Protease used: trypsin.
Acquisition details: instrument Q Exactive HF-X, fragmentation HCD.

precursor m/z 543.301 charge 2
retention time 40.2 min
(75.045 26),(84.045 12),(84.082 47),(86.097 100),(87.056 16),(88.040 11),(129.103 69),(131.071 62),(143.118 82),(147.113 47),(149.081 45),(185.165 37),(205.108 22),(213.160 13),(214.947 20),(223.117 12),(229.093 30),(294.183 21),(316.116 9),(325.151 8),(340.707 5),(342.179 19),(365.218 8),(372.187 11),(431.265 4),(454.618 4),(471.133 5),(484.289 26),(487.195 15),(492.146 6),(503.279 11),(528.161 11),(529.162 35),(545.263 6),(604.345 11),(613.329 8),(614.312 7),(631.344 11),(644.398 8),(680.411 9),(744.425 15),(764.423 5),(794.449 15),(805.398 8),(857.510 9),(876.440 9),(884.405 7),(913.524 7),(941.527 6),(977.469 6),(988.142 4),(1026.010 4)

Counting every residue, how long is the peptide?
The peptide is 9 residues long.

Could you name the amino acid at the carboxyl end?
The residue is lysine (K).

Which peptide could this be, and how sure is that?
NNLIQLENK
Confidence: high, 99%
Runners-up: none found

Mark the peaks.
* 84.045 = imm(E-H2O)
* 84.082 = imm(K-NH3)
* 86.097 = imm(L/I)
* 87.056 = a1+
* 129.103 = y1-H2O+
* 147.113 = y1+
* 229.093 = b2+
* 325.151 = b3-NH3+
* 342.179 = b3+
* 372.187 = y3-H2O+
* 503.279 = y4+
* 613.329 = y5-H2O+
* 614.312 = y5-NH3+
* 631.344 = y5+
* 744.425 = y6+
* 857.510 = y7+

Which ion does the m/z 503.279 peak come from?
m/z 503.279 represents y4+, namely the last 4 residues (LENK), charge 1+.